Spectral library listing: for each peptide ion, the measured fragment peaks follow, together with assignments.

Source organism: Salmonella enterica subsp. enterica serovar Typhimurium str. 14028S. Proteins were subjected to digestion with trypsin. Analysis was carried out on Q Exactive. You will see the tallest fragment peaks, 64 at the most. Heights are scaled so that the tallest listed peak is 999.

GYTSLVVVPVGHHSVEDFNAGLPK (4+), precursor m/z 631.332
(193.097,254) = a(2);(199.144,45) = internal VV;(201.123,37) = internal SL;(213.160,25) = internal LV;(221.092,68) = b(2)
(226.156,26) = y(2)-H2O;(244.166,239) = y(2);(259.108,70);(276.134,160);(284.161,58) = internal TSL-H2O
(288.203,32);(300.193,24) = internal SLV;(302.171,41) = internal TSL;(363.214,23);(391.208,32) = internal PVGH
(401.241,29) = internal TSLV;(500.360,36);(504.242,30) = b(5)-H2O;(528.270,25) = internal PVGHH;(568.620,63) = y(16) 3+
(571.394,110);(599.354,26) = y(6);(603.314,59) = b(6)-H2O;(621.323,33) = b(6);(622.842,48)
(670.464,39);(671.464,62);(701.829,24);(702.382,118) = b(7)-H2O;(713.027,43)
(730.849,29);(746.417,24) = y(7);(780.397,35);(799.503,50);(800.506,96)
(801.498,27);(902.467,27);(927.476,46);(929.552,46);(942.977,22) = y(18)-NH3 2+
(958.435,30);(985.570,183);(986.571,932);(990.479,42) = y(9);(1001.535,55)
(1096.620,123);(1097.602,47);(1176.578,73) = y(11);(1177.599,28);(1226.668,83)
(1313.654,31) = y(12);(1314.641,47);(1347.609,97);(1460.695,127);(1462.727,26)
(1507.722,96) = y(14);(1606.782,49) = y(15);(1685.833,158) = y(16)-H2O;(1703.851,999) = y(16);(1802.923,207) = y(17)
(1893.994,161);(1901.966,145) = y(18);(1985.275,29);(2571.243,25)
Probability: 0.99

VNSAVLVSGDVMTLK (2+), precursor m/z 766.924
(112.051,182);(120.094,145);(121.517,145);(147.113,170) = y(1);(152.057,246)
(156.210,136);(189.805,146);(202.793,140);(214.119,219) = b(2);(221.129,185)
(225.567,133);(236.679,200);(242.149,169);(283.139,268) = b(3)-H2O;(354.176,336) = b(4)-H2O
(361.245,202) = y(3);(372.188,257) = b(4);(378.184,183);(453.611,209);(488.890,205)
(534.511,223);(541.244,341);(584.336,201) = b(6);(623.887,288);(718.388,298)
(782.383,615);(783.375,345);(850.435,784) = y(8);(949.494,999) = y(9);(952.498,469)
(953.490,283);(971.234,290);(1023.530,483);(1062.577,856) = y(10);(1161.638,362)
Probability: 0.99

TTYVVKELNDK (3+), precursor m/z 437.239
(96.831,42);(102.056,27) = immonium E;(104.053,33);(110.072,36);(120.047,23)
(120.081,46);(127.439,24);(129.102,217) = y(1)-H2O;(130.086,204) = y(1)-NH3;(136.076,124) = immonium Y
(147.113,113) = y(1);(157.076,29);(157.098,76);(159.076,34);(159.971,24)
(162.231,26);(175.108,88) = a(2);(175.121,48);(200.262,27);(203.102,30) = b(2)
(235.145,153);(237.123,66);(251.161,32);(263.138,59);(265.117,42)
(276.159,28);(282.050,27);(286.820,29);(373.219,66);(376.181,59) = y(3)
(385.223,38);(413.735,140);(416.560,38);(423.239,42) = y(7) 2+;(432.236,41)
(472.775,55) = y(8) 2+;(489.267,50) = y(4);(501.314,316);(532.816,87);(581.304,41)
(604.827,67) = y(10) 2+;(618.307,149) = y(5);(746.398,140) = y(6);(845.473,159) = y(7);(889.915,46)
(944.547,79) = y(8);(1008.606,514);(1036.604,999);(1107.601,294) = y(9)
Probability: 0.99

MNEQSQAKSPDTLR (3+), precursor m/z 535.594
(129.102,143);(157.134,196);(160.290,74);(167.055,169);(181.061,94)
(201.070,107);(207.171,79);(216.098,100);(231.098,99);(236.468,83)
(239.094,135);(246.091,155) = b(2);(260.614,73);(299.062,910);(359.028,167)
(389.250,173) = y(3);(415.038,447);(499.774,106);(503.107,129);(549.811,232)
(551.798,185) = y(10) 2+;(601.332,362) = y(5);(646.839,153);(662.351,16);(680.348,212) = y(12) 2+
(688.363,349) = y(6);(728.855,200) = y(13)-NH3 2+;(737.872,20);(767.433,171);(887.494,160) = y(8)
(1321.702,774);(1420.772,999);(1473.738,755) = y(13)
Probability: 0.99

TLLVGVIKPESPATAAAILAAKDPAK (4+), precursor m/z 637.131
(185.165,138) = internal LV-CO;(187.144,999) = a(2);(213.160,68) = internal LV;(215.139,761) = b(2);(218.150,52) = y(2)
(227.103,40) = internal PE;(227.175,38) = internal LL;(242.186,77) = internal IK;(256.166,72) = internal VGV;(270.182,71) = internal LVG
(315.203,575) = y(3);(328.223,347) = b(3);(341.254,46) = internal VIK;(369.251,115) = internal LVGV;(430.229,84) = y(4)
(482.334,46);(499.292,125) = y(16) 3+;(512.766,38);(531.305,41);(540.310,46) = y(5)-H2O
(558.324,56) = y(5);(588.344,48);(612.357,71) = y(13)-NH3 2+;(617.349,47) = y(19) 3+;(629.363,236) = y(6)
(667.887,131);(683.410,38);(700.398,459) = y(7);(711.402,51);(777.795,53) = y(24) 3+
(813.482,631) = y(8);(853.454,40);(879.491,86);(923.563,47) = b(19) 2+;(925.513,96) = y(19) 2+
(926.029,72);(926.566,294) = y(9);(952.551,56);(953.042,76);(957.526,38)
(997.603,235) = y(10);(1033.571,165);(1060.606,53);(1068.649,121) = y(11);(1069.639,73)
(1122.613,167);(1132.630,156);(1139.685,57) = y(12);(1193.654,240);(1221.676,124)
(1245.726,120);(1292.735,124);(1405.796,130);(1407.763,102);(1408.775,159)
(1408.812,129) = y(15);(1495.839,120) = y(16);(1721.946,879) = y(18);(1805.020,256);(1936.696,42)
(2017.163,259);(2118.211,546);(2218.280,356) = y(23);(2331.371,256) = y(24)
Probability: 0.99